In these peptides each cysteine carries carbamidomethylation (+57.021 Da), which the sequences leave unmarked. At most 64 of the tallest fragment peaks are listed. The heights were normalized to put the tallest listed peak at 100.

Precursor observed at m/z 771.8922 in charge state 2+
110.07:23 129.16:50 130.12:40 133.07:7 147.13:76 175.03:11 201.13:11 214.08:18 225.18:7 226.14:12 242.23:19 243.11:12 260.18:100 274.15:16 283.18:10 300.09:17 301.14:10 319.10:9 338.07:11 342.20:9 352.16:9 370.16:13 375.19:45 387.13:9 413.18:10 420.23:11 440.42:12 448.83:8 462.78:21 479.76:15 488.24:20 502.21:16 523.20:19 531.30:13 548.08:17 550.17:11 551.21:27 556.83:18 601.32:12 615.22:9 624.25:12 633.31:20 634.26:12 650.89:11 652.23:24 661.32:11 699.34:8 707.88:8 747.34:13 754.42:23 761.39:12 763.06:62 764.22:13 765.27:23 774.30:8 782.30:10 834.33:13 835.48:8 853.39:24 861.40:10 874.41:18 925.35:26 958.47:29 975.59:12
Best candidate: QNGMHTLCLLDIK, 99%
PTMs: only the fixed ones; Theoretical neutral mass: 1541.7694 Da; Order taken from the database: none
Annotation: immonium H (110.07), y1-H2O (129.16), y1 (147.13), b2-H2O (225.18), b2-NH3 (226.14), y2 (260.18), b3 (300.09), y3 (375.19), b4-H2O (413.18), y4 (488.24), b5-H2O (550.17), b5-NH3 (551.21), y9(2+) (556.83), y5 (601.32), y11(2+) (650.89), b6-NH3 (652.23), y12(2+) (707.88), y6 (761.39), prec-H2O(2+) (763.06), b7-NH3 (765.27), b7 (782.30), y7 (874.41), b8-NH3 (925.35), y8-NH3 (958.47), y8 (975.59)

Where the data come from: Digestion: trypsin. The mass spectrometer was Orbitrap Fusion Lumos. Expect fragment mass errors of up to 0.5 m/z.